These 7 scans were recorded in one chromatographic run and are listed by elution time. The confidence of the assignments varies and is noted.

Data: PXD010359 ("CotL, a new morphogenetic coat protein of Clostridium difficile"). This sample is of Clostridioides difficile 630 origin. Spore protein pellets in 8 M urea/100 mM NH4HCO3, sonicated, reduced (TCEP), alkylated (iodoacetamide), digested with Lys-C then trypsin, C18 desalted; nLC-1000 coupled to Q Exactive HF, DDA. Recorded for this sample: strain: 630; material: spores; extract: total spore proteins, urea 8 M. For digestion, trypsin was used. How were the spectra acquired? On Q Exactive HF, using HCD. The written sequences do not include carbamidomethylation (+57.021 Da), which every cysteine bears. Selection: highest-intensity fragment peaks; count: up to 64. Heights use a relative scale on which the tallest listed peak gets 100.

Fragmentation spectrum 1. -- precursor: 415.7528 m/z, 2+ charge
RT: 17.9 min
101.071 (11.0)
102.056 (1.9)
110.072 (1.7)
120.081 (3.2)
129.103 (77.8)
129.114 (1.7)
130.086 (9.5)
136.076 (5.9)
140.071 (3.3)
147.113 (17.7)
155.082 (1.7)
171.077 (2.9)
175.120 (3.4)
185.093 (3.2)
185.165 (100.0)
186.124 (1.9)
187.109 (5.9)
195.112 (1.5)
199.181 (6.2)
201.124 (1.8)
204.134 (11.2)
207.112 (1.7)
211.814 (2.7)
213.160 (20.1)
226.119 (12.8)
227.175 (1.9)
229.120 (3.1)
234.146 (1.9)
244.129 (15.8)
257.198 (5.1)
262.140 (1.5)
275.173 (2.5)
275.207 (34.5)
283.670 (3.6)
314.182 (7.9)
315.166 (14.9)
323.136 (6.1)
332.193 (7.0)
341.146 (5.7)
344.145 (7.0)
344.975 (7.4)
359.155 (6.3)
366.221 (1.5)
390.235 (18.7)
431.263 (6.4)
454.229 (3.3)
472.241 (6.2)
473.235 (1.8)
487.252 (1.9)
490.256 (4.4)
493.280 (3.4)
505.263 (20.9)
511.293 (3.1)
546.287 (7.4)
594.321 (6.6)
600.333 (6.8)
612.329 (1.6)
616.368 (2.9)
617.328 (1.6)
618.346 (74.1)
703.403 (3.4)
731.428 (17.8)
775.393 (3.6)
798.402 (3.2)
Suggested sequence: VIIDDKK
Confidence: probable
Elemental formula: C37H67N9O12 | Mass error: +0.2 ppm | Source protein: D-alanine--D-alanine ligase (ddl, Q18BS9) | Stretches of unproven order: none
Peaks accounted for:
| m/z | ion |
|---|---|
| 129.103 | y1-H2O |
| 130.086 | y1-NH3 |
| 147.113 | y1 |
| 185.165 | a2 |
| 199.181 | internal-II-CO |
| 201.124 | internal-ID-CO |
| 213.160 | b2 |
| 227.175 | internal-II |
| 229.120 | internal-ID |
| 244.129 | y4-H2O++ |
| 257.198 | y2-H2O |
| 275.207 | y2 |
| 344.145 | internal-IDD |
| 359.155 | internal-DDK |
| 366.221 | y6++ |
| 390.235 | y3 |
| 472.241 | internal-IDDK |
| 487.252 | y4-H2O |
| 505.263 | y4 |
| 600.333 | y5-H2O |
| 618.346 | y5 |
| 731.428 | y6 |

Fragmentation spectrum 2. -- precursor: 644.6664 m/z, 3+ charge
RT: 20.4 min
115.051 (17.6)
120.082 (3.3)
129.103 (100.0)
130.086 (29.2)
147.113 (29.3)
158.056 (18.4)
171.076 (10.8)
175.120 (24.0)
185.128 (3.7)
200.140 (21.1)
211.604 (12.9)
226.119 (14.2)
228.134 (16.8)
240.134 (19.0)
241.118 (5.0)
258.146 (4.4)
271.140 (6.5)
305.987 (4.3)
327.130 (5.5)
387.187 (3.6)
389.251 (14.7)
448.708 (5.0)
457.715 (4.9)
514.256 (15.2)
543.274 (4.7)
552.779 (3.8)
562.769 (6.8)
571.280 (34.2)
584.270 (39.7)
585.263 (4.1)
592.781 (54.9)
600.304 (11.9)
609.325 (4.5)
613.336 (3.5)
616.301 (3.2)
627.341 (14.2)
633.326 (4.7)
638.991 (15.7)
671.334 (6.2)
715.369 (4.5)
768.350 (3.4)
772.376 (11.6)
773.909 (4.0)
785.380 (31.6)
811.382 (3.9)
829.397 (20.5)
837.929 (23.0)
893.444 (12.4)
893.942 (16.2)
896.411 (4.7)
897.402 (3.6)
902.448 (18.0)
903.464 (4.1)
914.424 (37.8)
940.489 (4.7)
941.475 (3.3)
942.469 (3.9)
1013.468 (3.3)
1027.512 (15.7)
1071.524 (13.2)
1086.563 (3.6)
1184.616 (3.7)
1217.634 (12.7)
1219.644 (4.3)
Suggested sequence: KEENTIMVERPTDNKK
Confidence: probable
Elemental formula: C80H138N24O29S | Mass error: -0.4 ppm | Source protein: Large ribosomal subunit protein uL6 (rplF, Q18CH5) | Stretches of unproven order: N4-I6, M7-D13
Peaks accounted for:
| m/z | ion |
|---|---|
| 129.103 | y1-H2O |
| 130.086 | y1-NH3 |
| 147.113 | y1 |
| 240.134 | b2-H2O |
| 241.118 | b2-NH3 |
| 258.146 | b2 |
| 387.187 | b3 |
| 389.251 | y3 |
| 584.270 | b5-H2O |
| 609.325 | y10++ |
| 638.991 | precursor-NH3+++ |
| 715.369 | b6 |
| 772.376 | b13++ |
| 829.397 | b14++ |
| 837.929 | y14++ |
| 893.444 | b15++ |
| 893.942 | y15-NH3++ |
| 902.448 | y15++ |
| 1217.634 | y10 |

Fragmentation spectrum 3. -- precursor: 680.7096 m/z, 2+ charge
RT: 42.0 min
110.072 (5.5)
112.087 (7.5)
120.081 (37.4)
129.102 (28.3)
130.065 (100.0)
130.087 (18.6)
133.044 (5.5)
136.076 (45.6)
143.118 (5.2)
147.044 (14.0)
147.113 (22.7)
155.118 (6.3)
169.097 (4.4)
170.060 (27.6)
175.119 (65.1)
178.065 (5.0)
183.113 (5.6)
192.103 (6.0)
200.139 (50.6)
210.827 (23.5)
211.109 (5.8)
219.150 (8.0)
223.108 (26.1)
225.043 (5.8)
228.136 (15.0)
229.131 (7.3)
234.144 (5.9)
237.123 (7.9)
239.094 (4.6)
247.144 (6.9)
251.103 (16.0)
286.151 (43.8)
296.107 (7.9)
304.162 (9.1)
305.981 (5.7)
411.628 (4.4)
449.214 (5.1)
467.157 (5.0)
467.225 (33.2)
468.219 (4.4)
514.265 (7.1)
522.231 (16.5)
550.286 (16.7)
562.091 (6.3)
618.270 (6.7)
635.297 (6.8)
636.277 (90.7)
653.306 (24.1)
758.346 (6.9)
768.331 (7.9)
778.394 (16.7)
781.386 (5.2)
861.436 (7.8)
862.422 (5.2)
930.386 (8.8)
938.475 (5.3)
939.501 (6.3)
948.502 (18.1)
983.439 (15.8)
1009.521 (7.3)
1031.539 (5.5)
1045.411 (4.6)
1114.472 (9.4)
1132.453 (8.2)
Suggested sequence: unknown

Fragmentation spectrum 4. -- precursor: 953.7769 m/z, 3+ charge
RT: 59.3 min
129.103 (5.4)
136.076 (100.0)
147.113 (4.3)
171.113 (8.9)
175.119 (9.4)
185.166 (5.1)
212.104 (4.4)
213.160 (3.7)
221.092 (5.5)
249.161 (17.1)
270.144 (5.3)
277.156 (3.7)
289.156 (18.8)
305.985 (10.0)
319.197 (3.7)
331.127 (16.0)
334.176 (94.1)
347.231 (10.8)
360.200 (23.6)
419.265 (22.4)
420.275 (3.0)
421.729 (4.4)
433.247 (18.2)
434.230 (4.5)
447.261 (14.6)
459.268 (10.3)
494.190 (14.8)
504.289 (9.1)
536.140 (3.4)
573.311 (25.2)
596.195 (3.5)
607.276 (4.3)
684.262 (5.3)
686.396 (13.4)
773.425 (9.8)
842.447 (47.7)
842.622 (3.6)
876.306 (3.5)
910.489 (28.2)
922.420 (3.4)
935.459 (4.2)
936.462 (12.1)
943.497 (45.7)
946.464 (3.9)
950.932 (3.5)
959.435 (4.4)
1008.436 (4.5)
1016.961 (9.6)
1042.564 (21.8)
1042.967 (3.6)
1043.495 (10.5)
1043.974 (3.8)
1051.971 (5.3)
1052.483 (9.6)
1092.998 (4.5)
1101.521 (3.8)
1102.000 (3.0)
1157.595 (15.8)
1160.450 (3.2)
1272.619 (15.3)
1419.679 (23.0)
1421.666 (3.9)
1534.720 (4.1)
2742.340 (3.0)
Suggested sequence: unassigned

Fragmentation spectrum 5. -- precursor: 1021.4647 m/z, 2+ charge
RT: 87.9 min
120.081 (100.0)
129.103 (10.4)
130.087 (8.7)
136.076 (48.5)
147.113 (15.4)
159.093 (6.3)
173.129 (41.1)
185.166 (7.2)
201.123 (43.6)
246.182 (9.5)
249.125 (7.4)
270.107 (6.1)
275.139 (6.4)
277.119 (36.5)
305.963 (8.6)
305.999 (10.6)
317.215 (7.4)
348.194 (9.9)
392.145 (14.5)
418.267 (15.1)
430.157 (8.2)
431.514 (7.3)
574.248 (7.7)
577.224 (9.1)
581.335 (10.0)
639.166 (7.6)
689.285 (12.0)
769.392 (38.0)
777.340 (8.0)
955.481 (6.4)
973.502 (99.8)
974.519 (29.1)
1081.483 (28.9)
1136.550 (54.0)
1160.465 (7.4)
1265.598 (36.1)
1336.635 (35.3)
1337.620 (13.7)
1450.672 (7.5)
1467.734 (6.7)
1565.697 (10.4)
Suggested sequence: not identified

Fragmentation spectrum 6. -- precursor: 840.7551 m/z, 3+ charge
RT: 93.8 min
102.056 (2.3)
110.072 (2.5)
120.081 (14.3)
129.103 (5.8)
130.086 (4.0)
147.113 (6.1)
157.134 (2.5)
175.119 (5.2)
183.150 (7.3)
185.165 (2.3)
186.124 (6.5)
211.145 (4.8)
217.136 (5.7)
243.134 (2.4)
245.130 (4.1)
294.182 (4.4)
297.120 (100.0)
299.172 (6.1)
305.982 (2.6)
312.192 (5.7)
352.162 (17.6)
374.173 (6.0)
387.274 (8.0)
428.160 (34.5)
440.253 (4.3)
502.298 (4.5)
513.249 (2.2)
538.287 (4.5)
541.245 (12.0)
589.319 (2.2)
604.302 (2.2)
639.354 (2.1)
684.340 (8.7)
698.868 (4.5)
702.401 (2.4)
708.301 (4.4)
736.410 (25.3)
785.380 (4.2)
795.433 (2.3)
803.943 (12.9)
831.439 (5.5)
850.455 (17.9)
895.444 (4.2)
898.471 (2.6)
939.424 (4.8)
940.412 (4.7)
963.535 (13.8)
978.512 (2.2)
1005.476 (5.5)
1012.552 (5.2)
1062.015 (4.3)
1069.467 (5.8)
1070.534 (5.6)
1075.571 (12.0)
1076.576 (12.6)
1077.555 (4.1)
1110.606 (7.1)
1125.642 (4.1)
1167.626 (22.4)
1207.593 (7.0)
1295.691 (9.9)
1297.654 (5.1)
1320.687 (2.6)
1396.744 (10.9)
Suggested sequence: ALNVLSDCDVLLHGGDVLYHGPR
Confidence: favoured
Peaks accounted for:
| m/z | ion |
|---|---|
| 110.072 | imm. H |
| 157.134 | a2 |
| 175.119 | y1 |
| 299.172 | b3 |
| 604.302 | y11++ |
| 895.444 | y16-H2O++ |
| 1005.476 | y18++ |
| 1062.015 | y19++ |
| 1070.534 | y10 |
| 1207.593 | y11 |
| 1320.687 | y12 |

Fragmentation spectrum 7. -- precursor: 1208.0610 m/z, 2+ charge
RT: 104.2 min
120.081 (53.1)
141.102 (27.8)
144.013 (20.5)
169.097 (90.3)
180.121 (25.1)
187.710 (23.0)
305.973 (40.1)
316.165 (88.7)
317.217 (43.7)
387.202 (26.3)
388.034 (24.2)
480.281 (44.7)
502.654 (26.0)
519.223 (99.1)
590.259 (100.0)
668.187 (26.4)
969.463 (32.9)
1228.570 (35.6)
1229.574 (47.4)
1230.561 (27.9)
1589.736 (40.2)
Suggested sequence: no reliable match